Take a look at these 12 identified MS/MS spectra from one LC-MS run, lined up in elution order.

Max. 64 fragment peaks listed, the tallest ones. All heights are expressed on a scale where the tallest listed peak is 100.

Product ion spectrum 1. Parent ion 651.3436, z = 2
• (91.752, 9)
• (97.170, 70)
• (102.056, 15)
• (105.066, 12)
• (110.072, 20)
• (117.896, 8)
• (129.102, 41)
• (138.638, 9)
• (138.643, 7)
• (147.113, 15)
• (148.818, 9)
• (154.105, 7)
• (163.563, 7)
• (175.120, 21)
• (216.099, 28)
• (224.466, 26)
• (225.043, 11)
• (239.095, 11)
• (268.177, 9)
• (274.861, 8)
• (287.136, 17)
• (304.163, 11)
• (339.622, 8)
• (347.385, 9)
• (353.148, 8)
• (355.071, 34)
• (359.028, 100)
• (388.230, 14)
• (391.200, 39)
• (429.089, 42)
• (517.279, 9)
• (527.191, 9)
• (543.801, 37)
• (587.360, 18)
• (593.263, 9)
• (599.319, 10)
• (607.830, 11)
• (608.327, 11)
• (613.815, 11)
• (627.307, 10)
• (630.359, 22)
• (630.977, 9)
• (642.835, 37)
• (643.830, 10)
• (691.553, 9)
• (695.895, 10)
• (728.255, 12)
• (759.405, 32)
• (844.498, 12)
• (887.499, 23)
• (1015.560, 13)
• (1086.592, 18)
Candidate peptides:
- SQAQKELEAAAR, probability 99%
From protein: Telomere-associated protein RIF1 (Rif1, Q9XZ34)
Position in protein: 798-809
Peak labels:
642.835 parent-NH3++
543.801 y_10++
759.405 y_7
216.099 b_2
887.499 y_8
630.359 y_6
175.120 y_1
1086.592 y_10
287.136 b_3
102.056 immonium E
388.230 y_4
1015.560 y_9
608.327 y_11++ 13C
607.830 y_11++
599.319 y_11-NH3++
517.279 y_5

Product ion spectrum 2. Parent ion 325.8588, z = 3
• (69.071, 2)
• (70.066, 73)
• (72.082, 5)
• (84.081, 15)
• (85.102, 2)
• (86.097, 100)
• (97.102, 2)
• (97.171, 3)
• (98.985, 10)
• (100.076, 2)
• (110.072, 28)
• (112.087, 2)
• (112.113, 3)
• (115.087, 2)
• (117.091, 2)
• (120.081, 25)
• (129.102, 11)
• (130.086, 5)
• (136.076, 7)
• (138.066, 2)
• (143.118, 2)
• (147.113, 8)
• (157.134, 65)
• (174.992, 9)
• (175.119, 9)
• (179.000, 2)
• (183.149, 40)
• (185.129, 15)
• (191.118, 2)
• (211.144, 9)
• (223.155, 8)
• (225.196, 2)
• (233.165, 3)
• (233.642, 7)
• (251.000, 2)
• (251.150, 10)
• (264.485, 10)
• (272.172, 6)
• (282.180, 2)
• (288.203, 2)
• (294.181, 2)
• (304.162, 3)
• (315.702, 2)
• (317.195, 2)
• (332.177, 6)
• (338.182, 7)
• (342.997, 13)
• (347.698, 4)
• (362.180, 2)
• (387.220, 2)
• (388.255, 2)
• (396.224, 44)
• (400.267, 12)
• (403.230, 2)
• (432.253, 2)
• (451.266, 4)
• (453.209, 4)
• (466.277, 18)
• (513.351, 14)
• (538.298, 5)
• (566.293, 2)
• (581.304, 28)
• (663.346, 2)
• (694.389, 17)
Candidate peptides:
- ALPIDYRK, probability 99%
Peak labels:
86.097 immonium L/I
70.066 immonium P
157.134 a_2
396.224 y_6++
183.149 int(LP-CO)
581.304 y_4
466.277 y_3
694.389 y_5
185.129 b_2
84.081 immonium K-NH3
129.102 y_1-H2O
264.485 y_6+++
211.144 int(LP)
147.113 y_1
233.642 y_3++
136.076 immonium Y
130.086 y_1-NH3
347.698 y_5++
112.087 immonium R-NH3
387.220 y_6-H2O++
282.180 b_3

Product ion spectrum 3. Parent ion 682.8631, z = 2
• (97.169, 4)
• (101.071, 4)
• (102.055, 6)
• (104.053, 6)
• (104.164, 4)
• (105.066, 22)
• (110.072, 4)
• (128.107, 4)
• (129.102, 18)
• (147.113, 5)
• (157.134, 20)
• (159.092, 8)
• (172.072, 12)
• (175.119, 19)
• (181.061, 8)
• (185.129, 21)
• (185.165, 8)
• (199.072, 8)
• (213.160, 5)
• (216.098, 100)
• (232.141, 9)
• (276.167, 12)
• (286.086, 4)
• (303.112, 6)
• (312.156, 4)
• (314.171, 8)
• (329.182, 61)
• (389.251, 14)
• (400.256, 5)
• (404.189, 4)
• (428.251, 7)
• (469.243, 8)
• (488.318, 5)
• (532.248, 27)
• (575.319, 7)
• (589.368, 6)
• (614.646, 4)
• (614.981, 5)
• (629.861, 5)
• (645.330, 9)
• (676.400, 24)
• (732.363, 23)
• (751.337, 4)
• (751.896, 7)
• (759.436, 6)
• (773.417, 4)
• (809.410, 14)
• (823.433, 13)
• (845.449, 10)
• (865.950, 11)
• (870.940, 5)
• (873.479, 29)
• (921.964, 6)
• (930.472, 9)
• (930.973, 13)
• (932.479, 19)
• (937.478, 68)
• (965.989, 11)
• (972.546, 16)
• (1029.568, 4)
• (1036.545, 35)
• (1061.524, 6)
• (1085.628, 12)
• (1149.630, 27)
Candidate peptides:
- SQLVNM[Oxidation]STVLTR, probability 99%
From protein: Eukaryotic translation initiation factor 3 subunit A (eIF3a, Q9VN25)
Position in protein: 524-535
Peak labels:
216.098 b_2
937.478 y_8
329.182 b_3
1036.545 y_9
873.479 y_8-CH4SO
1149.630 y_10
676.400 y_6
175.119 y_1
972.546 y_9-CH4SO
389.251 y_3
823.433 y_7
1085.628 y_10-CH4SO
276.167 y_2
185.165 int(LV-CO)
199.072 b_2-NH3
469.243 y_8++
428.251 b_4
575.319 y_10++
589.368 y_5
104.053 immonium M
759.436 y_7-CH4SO
213.160 int(LV)
488.318 y_4
400.256 a_4
101.071 immonium Q
312.156 b_3-NH3

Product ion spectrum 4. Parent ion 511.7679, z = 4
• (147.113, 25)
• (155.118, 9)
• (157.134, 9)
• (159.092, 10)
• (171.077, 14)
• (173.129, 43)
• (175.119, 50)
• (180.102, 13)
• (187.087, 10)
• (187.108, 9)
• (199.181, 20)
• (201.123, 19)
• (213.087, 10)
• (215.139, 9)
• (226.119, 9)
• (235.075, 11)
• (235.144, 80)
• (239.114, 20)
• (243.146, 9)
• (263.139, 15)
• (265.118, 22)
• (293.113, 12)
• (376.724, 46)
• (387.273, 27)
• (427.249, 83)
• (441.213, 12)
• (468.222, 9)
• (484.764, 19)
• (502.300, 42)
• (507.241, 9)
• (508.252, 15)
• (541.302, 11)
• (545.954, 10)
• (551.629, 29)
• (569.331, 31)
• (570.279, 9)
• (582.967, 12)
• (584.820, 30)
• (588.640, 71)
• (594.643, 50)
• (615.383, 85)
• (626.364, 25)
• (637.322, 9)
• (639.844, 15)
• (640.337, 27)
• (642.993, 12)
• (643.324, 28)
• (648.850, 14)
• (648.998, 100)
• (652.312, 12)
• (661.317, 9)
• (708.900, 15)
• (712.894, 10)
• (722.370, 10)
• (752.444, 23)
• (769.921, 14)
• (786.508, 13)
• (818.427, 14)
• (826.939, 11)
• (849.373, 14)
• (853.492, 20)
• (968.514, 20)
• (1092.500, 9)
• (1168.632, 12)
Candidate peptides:
- VYENNKQSIDTHLDLVR, probability 99%
Peak labels:
648.998 y_16+++
615.383 y_5
427.249 y_7++
235.144 a_2
175.119 y_1
594.643 y_15+++
376.724 y_6++
173.129 int(SI-CO)
502.300 y_4
584.820 y_10++
551.629 y_14+++
640.337 y_11-NH3++
387.273 y_3
752.444 y_6
265.118 int(YE-CO)
853.492 y_7
968.514 y_8
239.114 int(TH)
484.764 y_8++
201.123 int(SI)
263.139 b_2
639.844 y_11-H2O++
648.850 y_11++
818.427 y_14-NH3++
769.921 y_13++
1168.632 y_10
293.113 int(YE)
826.939 y_14++
541.302 y_9++
712.894 y_12++
243.146 int(NK)

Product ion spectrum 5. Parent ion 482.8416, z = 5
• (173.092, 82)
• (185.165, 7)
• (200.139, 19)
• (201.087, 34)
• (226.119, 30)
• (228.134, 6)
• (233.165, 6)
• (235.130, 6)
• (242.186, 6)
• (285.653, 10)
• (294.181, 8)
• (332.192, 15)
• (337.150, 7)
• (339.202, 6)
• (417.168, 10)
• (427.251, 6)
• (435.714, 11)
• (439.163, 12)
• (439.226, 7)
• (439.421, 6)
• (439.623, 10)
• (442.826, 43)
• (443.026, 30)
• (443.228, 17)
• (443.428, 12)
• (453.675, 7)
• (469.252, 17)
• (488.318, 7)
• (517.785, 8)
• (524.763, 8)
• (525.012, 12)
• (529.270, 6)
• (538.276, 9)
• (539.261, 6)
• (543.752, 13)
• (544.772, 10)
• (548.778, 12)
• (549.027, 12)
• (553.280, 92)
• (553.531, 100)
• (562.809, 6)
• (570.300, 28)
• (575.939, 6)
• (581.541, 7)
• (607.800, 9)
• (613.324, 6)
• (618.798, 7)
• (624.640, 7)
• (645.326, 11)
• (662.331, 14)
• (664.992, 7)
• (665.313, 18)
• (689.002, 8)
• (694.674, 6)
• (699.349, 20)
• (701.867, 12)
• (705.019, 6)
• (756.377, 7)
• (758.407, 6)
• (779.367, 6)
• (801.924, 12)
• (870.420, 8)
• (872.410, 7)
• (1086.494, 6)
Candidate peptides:
- AEPQLKEWVDKSEGGWTHNAK, probability 99%
From protein: Methionine--tRNA ligase, cytoplasmic (MetRS, A1ZBE9)
Position in protein: 449-469
Peak labels:
173.092 a_2
442.826 y_19^5
201.087 b_2
443.026 y_19^5 13C
226.119 int(PQ)
570.300 y_5
200.139 y_2-H2O
665.313 y_12++
469.252 y_4
443.228 y_19^5 13C2
332.192 y_3
662.331 y_17+++
543.752 y_10++
443.428 y_19^5 13C3
435.714 y_8++
285.653 y_5++
607.800 y_11++
870.420 y_8
756.377 y_6
624.640 y_16+++
872.410 y_15++
242.186 int(LK)
235.130 y_4++
339.202 int(PQL)
1086.494 y_10
705.019 y_18+++

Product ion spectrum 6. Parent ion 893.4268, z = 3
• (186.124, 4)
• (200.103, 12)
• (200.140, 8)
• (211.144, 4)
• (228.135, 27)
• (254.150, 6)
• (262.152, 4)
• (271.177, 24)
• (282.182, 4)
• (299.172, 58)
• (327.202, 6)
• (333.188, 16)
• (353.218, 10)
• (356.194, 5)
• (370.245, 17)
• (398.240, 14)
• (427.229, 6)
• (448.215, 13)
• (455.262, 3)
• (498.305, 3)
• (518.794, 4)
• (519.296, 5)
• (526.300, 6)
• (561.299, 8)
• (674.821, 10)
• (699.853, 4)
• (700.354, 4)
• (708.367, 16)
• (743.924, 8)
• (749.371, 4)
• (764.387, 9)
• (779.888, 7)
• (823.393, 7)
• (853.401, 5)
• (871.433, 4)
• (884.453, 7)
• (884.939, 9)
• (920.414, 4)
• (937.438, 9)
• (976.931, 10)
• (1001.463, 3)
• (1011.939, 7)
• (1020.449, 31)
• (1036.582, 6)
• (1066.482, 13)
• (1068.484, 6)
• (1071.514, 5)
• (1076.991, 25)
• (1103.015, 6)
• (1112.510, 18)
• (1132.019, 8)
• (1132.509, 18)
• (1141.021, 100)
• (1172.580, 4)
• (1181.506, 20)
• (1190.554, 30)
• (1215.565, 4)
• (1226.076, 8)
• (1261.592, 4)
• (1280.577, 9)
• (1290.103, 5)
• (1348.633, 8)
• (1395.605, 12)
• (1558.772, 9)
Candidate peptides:
- VGAAVGALSNNSNKDVDENDFIDASR, probability 99%
Peak labels:
1141.021 y_21++
299.172 b_4
1020.449 y_18++
1190.554 y_22++
228.135 b_3
1076.991 y_19++
271.177 a_4
1181.506 y_10
1112.510 y_20++
1132.509 y_21-NH3++
370.245 a_5
333.188 y_3
708.367 y_6
398.240 b_5
448.215 y_4
1066.482 y_9
1395.605 y_12
200.103 int(GAA)
976.931 y_17++
937.438 y_8
1280.577 y_11
200.140 a_3
1132.019 y_21-H2O++
561.299 y_5
1226.076 y_23++
823.393 y_7
1011.939 y_18-NH3++
526.300 b_7
1068.484 y_19-NH3++
1290.103 y_25++
262.152 y_2
700.354 b_15++ 13C
699.853 b_15++
1261.592 y_24++
920.414 y_8-NH3
455.262 b_6
498.305 a_7

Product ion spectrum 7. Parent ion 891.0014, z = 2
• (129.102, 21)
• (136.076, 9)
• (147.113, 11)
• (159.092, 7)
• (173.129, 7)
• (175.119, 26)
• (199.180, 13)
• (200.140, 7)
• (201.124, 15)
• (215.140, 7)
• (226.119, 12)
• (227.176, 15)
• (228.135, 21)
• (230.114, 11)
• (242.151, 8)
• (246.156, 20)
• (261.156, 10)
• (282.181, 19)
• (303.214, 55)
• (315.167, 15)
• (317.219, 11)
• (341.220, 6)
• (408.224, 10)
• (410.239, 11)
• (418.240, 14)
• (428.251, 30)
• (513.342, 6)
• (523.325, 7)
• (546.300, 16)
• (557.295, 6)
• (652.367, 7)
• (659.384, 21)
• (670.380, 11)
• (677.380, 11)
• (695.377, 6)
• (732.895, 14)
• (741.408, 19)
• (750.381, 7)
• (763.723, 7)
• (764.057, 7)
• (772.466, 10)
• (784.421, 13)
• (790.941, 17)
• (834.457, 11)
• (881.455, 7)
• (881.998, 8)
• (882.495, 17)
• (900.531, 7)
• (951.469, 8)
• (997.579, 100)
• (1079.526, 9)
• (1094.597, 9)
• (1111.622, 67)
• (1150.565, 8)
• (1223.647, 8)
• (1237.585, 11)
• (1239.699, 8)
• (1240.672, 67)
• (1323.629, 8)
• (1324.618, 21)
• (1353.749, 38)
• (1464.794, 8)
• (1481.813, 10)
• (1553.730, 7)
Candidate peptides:
- LSVQLENPQLLQDKR, probability 99%
From protein: HEAT repeat-containing protein 1 homolog (Heatr1, Q9VM75)
Position in protein: 1741-1755
Peak labels:
997.579 y_8
1240.672 y_10
1111.622 y_9
303.214 y_2
1353.749 y_11
428.251 b_4
175.119 y_1
659.384 y_5
228.135 int(VQ)
741.408 y_12++
282.181 b_3-H2O
790.941 y_13++
882.495 parent-NH3++
546.300 y_4
201.124 b_2
227.176 int(LL)
315.167 int(SVQ)
732.895 y_12-NH3++
418.240 y_3
199.180 int(LL-CO)
784.421 b_7
226.119 int(PQ)
834.457 y_14++
670.380 b_6
677.380 y_11++
410.239 b_4-H2O
772.466 y_6
1481.813 y_12
1094.597 y_9-NH3
242.151 int(QL)
1464.794 y_12-NH3
881.998 parent-H2O++
1223.647 y_10-NH3
173.129 a_2
523.325 b_5-H2O
200.140 int(VQ-CO)
652.367 b_6-H2O
900.531 y_7
341.220 int(VQL)
695.377 int(PQLLQD)

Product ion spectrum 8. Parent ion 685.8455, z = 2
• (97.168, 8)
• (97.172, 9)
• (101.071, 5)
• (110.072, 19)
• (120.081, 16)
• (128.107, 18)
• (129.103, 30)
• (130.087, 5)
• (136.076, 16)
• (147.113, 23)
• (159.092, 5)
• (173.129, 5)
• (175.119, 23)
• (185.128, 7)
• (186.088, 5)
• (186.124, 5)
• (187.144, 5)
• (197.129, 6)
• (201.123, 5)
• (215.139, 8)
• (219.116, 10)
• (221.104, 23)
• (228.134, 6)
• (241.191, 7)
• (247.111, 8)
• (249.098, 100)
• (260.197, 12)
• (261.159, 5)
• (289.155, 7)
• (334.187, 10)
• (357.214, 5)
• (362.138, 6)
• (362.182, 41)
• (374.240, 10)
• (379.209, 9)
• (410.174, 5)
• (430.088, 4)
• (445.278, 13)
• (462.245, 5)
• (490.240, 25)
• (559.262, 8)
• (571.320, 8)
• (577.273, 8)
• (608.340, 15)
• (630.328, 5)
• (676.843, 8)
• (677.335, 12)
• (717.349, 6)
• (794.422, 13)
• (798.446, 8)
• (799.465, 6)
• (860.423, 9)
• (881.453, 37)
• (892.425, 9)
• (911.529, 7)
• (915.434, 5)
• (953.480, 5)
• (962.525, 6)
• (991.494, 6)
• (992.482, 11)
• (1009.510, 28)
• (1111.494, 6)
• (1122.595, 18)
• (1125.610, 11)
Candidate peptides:
- [Gln->pyro-Glu]-QHLQSWYANLK, probability 99%
From protein: GH02075p (Tspo, Q9VPR1)
Position in protein: 33-43
Peak labels:
249.098 b_2
362.182 b_3
881.453 y_7
129.103 y_1-H2O
1009.510 y_8
490.240 b_4
147.113 y_1
221.104 a_2
110.072 immonium H
1122.595 y_9
136.076 immonium Y
608.340 y_5
445.278 y_4
794.422 y_6
677.335 parent-NH3++
260.197 y_2
992.482 y_8-NH3
374.240 y_3
334.187 a_3
379.209 int(HLQ)
676.843 parent-H2O++
577.273 b_5
559.262 b_5-H2O
991.494 y_8-H2O
228.134 int(NL)
1111.494 b_9
630.328 y_10++
101.071 immonium Q
159.092 immonium W
130.087 y_1-NH3
462.245 a_4
357.214 y_3-NH3
186.088 int(AN)

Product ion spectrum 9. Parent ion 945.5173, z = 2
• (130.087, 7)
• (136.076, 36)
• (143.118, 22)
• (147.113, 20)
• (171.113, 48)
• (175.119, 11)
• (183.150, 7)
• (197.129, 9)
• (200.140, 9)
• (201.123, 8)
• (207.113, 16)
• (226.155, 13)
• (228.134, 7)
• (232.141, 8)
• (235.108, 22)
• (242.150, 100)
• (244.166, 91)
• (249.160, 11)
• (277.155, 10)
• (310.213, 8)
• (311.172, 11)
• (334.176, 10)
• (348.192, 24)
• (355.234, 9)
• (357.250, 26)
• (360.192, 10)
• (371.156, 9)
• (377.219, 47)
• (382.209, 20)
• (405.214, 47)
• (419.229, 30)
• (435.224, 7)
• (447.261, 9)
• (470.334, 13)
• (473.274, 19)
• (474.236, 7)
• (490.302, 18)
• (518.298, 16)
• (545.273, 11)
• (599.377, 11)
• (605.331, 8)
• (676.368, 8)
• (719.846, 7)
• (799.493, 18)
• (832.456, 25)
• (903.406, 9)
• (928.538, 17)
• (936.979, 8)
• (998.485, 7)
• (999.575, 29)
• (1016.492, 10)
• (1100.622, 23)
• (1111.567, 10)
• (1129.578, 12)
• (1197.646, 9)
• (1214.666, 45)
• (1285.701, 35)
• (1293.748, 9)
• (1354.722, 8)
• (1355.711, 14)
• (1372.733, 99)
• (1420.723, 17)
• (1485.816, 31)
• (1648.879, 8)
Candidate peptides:
- AVAYLSANTAESIELLPK, probability 99%
Peak labels:
242.150 b_3
1372.733 y_13
244.166 y_2
171.113 b_2
377.219 a_4
405.214 b_4
1214.666 y_11
136.076 immonium Y
1285.701 y_12
1485.816 y_14
999.575 y_9
357.250 y_3
348.192 int(AYL)
1100.622 y_10
143.118 a_2
235.108 int(AY)
147.113 y_1
490.302 a_5
799.493 y_7
928.538 y_8
518.298 b_5
207.113 int(AY-CO)
1355.711 y_13-NH3
226.155 y_2-H2O
470.334 y_4
599.377 y_5
249.160 int(YL-CO)
277.155 int(YL)
334.176 int(VAY)
1197.646 y_11-NH3
447.261 int(VAYL)
1354.722 y_13-H2O
605.331 b_6
201.123 int(LS)
1648.879 y_15
676.368 b_7
435.224 int(AYLS)
130.087 y_1-NH3

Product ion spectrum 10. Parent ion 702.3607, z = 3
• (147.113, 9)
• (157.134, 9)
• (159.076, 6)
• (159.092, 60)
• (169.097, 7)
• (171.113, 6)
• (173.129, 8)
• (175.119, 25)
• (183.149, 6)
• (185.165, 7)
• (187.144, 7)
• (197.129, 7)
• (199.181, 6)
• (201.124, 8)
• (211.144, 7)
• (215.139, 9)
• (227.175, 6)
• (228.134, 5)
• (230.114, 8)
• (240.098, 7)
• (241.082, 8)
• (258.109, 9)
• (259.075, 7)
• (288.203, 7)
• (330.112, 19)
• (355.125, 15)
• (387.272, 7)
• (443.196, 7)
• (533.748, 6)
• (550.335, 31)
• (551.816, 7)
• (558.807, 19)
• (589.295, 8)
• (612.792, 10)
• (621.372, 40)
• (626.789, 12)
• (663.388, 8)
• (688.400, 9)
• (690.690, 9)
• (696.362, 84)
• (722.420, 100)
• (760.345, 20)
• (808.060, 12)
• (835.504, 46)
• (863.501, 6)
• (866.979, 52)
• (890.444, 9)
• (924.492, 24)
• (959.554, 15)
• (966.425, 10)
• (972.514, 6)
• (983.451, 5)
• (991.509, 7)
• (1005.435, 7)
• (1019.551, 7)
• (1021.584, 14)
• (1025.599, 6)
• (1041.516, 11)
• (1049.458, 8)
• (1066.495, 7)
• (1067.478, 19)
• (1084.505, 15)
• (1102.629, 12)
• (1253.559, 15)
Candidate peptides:
- QEDPVRNGSTWLTAYVLR, probability 99%
Peak labels:
722.420 y_6
696.362 parent-H2O+++
159.092 immonium W
866.979 y_15++
835.504 y_7
621.372 y_5
550.335 y_4
175.119 y_1
924.492 y_16++
1067.478 b_10-NH3
1084.505 b_10
355.125 b_3-H2O
1253.559 b_11-NH3
1021.584 y_8
626.789 b_11-H2O++
966.425 b_9-NH3
215.139 int(LT)
258.109 b_2
230.114 a_2
241.082 b_2-NH3
197.129 int(PV)
240.098 b_2-H2O
387.272 y_3
288.203 y_2
1066.495 b_10-H2O
187.144 int(LT-CO)
533.748 b_10-H2O++
983.451 b_9

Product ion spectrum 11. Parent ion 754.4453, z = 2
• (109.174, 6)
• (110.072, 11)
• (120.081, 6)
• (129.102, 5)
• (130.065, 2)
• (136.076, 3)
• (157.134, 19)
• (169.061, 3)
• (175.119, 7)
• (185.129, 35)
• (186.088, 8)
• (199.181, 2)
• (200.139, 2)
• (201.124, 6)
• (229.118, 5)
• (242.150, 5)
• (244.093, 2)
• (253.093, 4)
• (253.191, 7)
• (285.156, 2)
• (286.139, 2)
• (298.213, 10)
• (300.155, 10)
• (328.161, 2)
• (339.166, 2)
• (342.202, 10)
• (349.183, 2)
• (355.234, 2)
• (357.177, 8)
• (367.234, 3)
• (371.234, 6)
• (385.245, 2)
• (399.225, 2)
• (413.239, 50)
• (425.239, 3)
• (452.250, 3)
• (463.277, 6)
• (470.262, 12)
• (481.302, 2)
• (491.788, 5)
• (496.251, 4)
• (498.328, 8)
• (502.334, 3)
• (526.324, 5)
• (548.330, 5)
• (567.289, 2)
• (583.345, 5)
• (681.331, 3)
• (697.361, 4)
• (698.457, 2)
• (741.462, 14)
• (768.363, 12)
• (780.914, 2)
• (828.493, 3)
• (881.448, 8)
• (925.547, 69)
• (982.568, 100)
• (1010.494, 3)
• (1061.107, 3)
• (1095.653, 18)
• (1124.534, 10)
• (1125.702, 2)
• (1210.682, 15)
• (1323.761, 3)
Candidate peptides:
- ALLDIGPSPAATLLR, probability 99%
From protein: Activated Cdc42 kinase-like (Ack-like, Q9I7F7)
Position in protein: 855-869
Peak labels:
982.568 y_10
925.547 y_9
413.239 b_4
185.129 b_2
157.134 a_2
1095.653 y_11
1210.682 y_12
741.462 y_7
342.202 int(LLD)
298.213 b_3
498.328 a_5
175.119 y_1
201.124 int(LD-CO)
371.234 y_7++
463.277 y_9++
526.324 b_5
583.345 b_6
491.788 y_10++
229.118 int(LD)
548.330 y_11++
1323.761 y_13
828.493 y_8
502.334 y_4
399.225 int(LDIG)
385.245 a_4
286.139 int(DIG)
339.166 int(GPSP)

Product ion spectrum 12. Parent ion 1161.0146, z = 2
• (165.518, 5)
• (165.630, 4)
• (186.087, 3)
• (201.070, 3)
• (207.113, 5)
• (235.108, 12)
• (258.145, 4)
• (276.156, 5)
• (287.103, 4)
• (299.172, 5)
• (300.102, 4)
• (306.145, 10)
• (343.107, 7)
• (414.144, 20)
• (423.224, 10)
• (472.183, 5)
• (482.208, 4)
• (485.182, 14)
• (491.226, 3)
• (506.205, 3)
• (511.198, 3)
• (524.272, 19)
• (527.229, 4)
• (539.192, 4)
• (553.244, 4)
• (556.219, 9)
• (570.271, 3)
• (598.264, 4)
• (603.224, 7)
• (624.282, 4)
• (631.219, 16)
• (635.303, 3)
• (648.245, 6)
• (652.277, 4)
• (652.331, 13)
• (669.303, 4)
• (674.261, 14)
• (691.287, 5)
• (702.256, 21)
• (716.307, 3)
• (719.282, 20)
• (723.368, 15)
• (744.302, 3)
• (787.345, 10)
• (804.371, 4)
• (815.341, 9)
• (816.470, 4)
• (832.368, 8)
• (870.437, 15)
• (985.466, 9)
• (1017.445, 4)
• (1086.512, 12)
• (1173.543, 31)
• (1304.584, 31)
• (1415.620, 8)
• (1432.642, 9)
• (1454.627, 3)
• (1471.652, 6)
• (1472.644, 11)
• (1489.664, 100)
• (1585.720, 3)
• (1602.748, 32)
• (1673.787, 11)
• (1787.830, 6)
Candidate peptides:
- YAAC[Nethylmaleimide]NAIGQMSTDFAQTFEK, probability 99%
From protein: FI07923p (Karybeta3, Q9VN44)
Position in protein: 418-437
Peak labels:
1489.664 y_13
1602.748 y_14
1173.543 y_10
1304.584 y_11
702.256 b_6-NH3
414.144 int(AC[Nethylmaleimide]N)
719.282 b_6
524.272 y_4
631.219 b_5-NH3
723.368 y_6
870.437 y_7
485.182 int(AAC[Nethylmaleimide]N)
652.331 y_5
1086.512 y_9
235.108 b_2
1673.787 y_15
1472.644 y_13-NH3
306.145 b_3
423.224 y_3
1432.642 y_12
985.466 y_8
815.341 b_7-NH3
832.368 b_7
1415.620 y_12-NH3
343.107 int(C[Nethylmaleimide]N)
1787.830 y_16
1471.652 y_13-H2O
648.245 b_5
207.113 a_2
691.287 a_6
276.156 y_2
299.172 int(NAI)
804.371 a_7
258.145 y_2-H2O
300.102 int(AC[Nethylmaleimide])
1017.445 b_9
527.229 int(C[Nethylmaleimide]NAI)
186.087 int(NA)
1585.720 y_14-NH3
635.303 y_5-NH3

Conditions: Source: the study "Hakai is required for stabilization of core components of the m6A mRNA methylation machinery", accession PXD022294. The sample is from Drosophila melanogaster. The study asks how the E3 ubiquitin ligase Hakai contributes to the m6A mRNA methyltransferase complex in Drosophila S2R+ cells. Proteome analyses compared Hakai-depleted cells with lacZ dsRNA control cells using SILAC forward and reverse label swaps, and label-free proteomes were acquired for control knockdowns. Recorded for this sample: strain: S2R+; material: cells; genotype: control knockdown (lacZ dsRNA). Proteolytic enzyme: trypsin. MS2 spectra: HCD, acquired on Q Exactive Plus.